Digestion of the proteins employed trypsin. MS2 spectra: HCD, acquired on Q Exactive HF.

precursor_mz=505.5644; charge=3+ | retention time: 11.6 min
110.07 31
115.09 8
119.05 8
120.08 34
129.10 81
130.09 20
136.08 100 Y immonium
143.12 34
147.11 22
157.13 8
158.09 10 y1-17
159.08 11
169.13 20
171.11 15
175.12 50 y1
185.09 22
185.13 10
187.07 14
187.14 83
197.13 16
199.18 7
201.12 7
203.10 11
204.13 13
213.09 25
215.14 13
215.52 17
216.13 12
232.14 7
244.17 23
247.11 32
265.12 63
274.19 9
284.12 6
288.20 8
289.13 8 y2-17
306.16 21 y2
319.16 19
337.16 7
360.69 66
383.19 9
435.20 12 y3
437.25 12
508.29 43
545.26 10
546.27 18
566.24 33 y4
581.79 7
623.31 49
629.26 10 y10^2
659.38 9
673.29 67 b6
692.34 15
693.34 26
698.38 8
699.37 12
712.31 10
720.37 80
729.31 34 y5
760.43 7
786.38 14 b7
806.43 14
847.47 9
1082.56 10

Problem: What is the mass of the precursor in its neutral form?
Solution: 1513.671 Da; that is (m/z − 1.00728) times 3.

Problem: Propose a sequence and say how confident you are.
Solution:
#1 TREGNDLYMEMR: secure